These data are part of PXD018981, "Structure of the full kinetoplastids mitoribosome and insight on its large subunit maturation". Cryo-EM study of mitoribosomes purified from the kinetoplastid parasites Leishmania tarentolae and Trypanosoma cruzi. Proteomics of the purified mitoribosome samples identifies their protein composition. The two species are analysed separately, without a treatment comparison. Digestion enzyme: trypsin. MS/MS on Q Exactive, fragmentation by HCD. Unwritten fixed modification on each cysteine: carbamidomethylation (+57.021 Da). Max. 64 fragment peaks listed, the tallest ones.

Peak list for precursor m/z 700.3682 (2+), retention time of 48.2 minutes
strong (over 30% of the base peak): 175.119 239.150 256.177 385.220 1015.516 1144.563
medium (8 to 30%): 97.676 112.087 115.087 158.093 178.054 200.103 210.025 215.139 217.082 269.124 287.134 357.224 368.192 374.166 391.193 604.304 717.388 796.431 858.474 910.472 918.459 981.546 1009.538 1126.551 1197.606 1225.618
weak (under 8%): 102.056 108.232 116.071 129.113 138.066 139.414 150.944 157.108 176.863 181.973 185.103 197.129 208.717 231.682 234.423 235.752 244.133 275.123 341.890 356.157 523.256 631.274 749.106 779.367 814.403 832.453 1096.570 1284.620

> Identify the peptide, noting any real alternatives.
VREPSNLNVSER (prob. 99%)

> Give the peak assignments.
y1+ 175.119 | y3+ 391.193 | y5+ 604.304 | y6+ 717.388 | y8+ 918.459 | y9+ 1015.516 | y10+ 1144.563 | b2+ 256.177 | b3+ 385.220 | b7+ 796.431 | b8+ 910.472 | b9+ 1009.538 | b10+ 1096.570 | b11+ 1225.618 | y1-H2O+ 157.108 | y1-NH3+ 158.093 | y2-NH3+ 287.134 | y3-NH3+ 374.166 | y7-NH3+ 814.403 | y10-H2O+ 1126.551 | b2-NH3+ 239.150 | b3-NH3+ 368.192 | a3+ 357.224 | a9+ 981.546 | int. SE 217.082 | imm E 102.056 | imm R-NH3 112.087 | imm R 129.113